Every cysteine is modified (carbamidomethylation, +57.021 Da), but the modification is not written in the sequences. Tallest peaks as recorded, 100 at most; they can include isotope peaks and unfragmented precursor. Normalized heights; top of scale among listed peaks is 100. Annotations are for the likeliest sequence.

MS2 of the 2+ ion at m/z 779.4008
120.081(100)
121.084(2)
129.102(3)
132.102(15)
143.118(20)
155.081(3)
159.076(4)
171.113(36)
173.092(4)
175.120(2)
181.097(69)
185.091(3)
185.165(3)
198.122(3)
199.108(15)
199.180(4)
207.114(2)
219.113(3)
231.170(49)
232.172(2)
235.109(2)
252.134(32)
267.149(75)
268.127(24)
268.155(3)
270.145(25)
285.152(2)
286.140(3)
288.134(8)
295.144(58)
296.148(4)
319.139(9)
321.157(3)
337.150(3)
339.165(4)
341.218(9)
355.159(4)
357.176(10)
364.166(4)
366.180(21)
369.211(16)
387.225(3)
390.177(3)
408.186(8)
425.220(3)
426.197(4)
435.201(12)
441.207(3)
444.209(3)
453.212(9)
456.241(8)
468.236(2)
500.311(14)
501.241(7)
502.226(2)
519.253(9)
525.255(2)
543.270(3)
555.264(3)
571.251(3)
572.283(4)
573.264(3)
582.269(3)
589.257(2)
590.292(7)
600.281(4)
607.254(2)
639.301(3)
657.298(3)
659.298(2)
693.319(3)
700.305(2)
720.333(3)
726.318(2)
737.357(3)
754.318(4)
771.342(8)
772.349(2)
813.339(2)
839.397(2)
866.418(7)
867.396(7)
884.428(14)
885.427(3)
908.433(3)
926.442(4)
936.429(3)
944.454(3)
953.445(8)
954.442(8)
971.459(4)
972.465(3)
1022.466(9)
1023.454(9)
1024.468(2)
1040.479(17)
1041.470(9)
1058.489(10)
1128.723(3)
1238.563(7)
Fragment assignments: y1 = 132.102, y2 = 231.170, y5 = 500.311, b2 = 295.144, b3 = 366.180, b4 = 453.212, b5 = 600.281, b6 = 657.298, b7 = 771.342, b8 = 884.428, b9 = 971.459, b10 = 1058.489, b4-H2O = 435.201, b5-H2O = 582.269, b7-NH3 = 754.318, b8-H2O = 866.418, b8-NH3 = 867.396, b9-H2O = 953.445, b10-H2O = 1040.479, a2 = 267.149, a4 = 425.220, a5 = 572.283, int(AV-CO) = 143.118, int(TA-H2O) = 155.081, int(AS) = 159.076, int(AV) = 171.113, int(TA) = 173.092, int(PT-H2O) = 181.097, int(SP) = 185.091, int(PT) = 199.108, int(SF-CO) = 207.114, int(FA) = 219.113, int(SF) = 235.109, int(PTA-H2O) = 252.134, int(SPT-H2O) = 268.127, int(PTA) = 270.145, int(GNL) = 285.152, int(SPT) = 286.140, int(FGN) = 319.139, int(SPTA) = 357.176, int(PTAV) = 369.211, imm F = 120.081, imm F iso1 = 121.084, y2 iso1 = 232.172, a2 iso1 = 268.155, b2 iso1 = 296.148, b7 iso1 = 772.349, b8 iso1 = 885.427, b9-H2O iso1 = 954.442, b9 iso1 = 972.465
Sequence: FFASFGNLSSPTAVL (prob. 99%)
Molecular formula: C74H108N16O21
Calculated monoisotopic mass: 1556.7875 Da
Intensity explained: 79%
Backbone bonds with an ion: 11 of 14
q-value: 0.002
Specificity: one end was not made by the enzyme
Order not fixed by the main ion series: P11-A13

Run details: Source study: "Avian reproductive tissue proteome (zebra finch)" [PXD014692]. The biological material was derived from Taeniopygia guttata. Conditions of this sample: run type: fraction series; extract: RIPA buffer protein extract, SDS-PAGE in-gel tryptic digest. For digestion, trypsin was used. How were the spectra acquired? On Q Exactive, using HCD.